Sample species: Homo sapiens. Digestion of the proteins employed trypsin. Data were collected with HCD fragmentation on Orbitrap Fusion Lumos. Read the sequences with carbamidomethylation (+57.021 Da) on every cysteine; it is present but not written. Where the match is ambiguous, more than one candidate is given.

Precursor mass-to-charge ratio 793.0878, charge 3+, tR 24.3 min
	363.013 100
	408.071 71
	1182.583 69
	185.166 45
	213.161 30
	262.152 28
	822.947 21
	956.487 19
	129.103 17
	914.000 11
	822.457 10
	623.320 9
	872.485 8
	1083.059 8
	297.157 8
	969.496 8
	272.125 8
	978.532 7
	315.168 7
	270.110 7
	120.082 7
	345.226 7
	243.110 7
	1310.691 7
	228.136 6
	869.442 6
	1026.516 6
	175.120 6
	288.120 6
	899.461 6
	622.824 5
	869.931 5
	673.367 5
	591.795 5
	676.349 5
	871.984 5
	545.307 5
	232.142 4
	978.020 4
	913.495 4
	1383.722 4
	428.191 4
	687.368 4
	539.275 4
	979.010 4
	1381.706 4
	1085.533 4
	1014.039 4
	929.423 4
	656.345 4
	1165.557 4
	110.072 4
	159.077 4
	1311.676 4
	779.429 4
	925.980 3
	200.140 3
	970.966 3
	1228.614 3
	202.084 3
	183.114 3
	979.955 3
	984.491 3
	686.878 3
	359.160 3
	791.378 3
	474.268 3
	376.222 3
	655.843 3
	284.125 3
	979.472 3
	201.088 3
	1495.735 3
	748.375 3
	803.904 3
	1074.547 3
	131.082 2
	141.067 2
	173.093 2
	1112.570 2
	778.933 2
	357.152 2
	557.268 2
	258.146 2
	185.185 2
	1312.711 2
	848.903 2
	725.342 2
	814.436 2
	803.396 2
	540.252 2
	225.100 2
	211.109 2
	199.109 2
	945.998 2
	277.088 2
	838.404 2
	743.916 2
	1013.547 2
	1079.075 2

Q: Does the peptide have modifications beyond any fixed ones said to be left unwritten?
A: Nope.

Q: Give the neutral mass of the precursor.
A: 2376.242 Da, calculated as (m/z − 1.00728) × 3.

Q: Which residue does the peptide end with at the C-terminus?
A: Arginine (R)

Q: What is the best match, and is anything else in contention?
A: IVLNSLNQNAKPEGPEQAELGR - 0.99

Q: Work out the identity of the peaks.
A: y1 +R = 175.120; y2 +G = 232.142; y3 +L = 345.226; y4 +E = 474.268; y5 +A = 545.307; y6 +Q = 673.367; y8 +PE = 899.461; y9 +G = 956.487; y10 +E = 1085.533; y11 +P = 1182.583; y11^2+ = 591.795; y12 +K = 1310.691; y12^2+ = 655.843; y13 +A = 1381.706; y14^2+ +N = 748.375; y16^2+ +NQ = 869.442; y17^2+ +L = 925.980; y18^2+ +S = 969.496; y19^2+ +N = 1026.516; y20^2+ +L = 1083.059; b2 +IV = 213.161; y6-NH3 = 656.345; y11-NH3 = 1165.557; y15-H2O^2+ = 803.396; y15-NH3^2+ = 803.904; y20-NH3^2+ = 1074.547; b9-H2O = 978.532; b15-H2O^2+ = 779.429; a2 = 185.166; int PEG = 284.125; int LNS-H2O = 297.157; int LNS = 315.168; int NQN = 357.152; int NQNA = 428.191

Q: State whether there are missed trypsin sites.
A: No.